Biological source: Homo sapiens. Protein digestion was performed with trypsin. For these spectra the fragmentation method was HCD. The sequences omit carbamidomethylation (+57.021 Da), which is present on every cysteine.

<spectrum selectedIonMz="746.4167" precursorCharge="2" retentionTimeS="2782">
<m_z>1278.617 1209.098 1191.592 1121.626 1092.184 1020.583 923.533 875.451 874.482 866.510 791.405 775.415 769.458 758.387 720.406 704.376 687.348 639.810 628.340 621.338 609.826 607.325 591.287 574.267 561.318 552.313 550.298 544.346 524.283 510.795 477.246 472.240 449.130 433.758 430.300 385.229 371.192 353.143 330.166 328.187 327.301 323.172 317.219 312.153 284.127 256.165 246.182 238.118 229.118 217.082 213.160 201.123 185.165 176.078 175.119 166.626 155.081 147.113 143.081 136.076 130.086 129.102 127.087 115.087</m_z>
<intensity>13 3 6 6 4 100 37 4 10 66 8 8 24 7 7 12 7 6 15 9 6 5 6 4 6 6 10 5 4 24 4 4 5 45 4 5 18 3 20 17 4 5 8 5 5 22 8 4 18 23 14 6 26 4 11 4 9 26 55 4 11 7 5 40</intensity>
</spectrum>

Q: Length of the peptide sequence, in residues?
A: It contains 14 residues.

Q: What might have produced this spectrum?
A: (+43.01)-VLDTPGPPQNLAVK
Conf.: high, 99%

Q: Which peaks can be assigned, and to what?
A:
- 1020.583: y10
- 866.510: y8
- 143.081: b1
- 433.758: y8^2+
- 115.087: a1
- 923.533: y9
- 147.113: y1
- 769.458: y7
- 510.795: y10^2+
- 217.082: internal-DT
- 256.165: b2
- 330.166: internal-LDT
- 371.192: b3
- 229.118: internal-LD
- 130.086: y1-17
- 550.298: internal-PPQNL
- 621.338: internal-PPQNLA
- 155.081: internal-PG
- 317.219: y3
- 246.182: y2
- 129.102: y1-18
- 591.287: internal-PGPPQN
- 561.318: y11^2+
- 552.313: y11-18^2+
- 201.123: internal-LD-28
- 609.826: y12-18^2+
- 1121.626: y11
- 544.346: y5
- 312.153: internal-LDT-18
- 323.172: internal-PPQ
- 127.087: internal-PG-28
- 385.229: y7^2+
- 477.246: internal-PGPPQ
- 430.300: y4
- 472.240: b4
- 524.283: internal-PQNLA

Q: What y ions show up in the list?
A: y1, y2, y3, y4, y5, y7, y8, y9, y10 and y11.

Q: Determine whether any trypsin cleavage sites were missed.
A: Zero missed sites.

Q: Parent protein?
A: Titin (TTN, Q8WZ42), residues 25039 to 25052.

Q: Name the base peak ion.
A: m/z 1020.583 is y10: the last 10 residues (PGPPQNLAVK), charge 1+.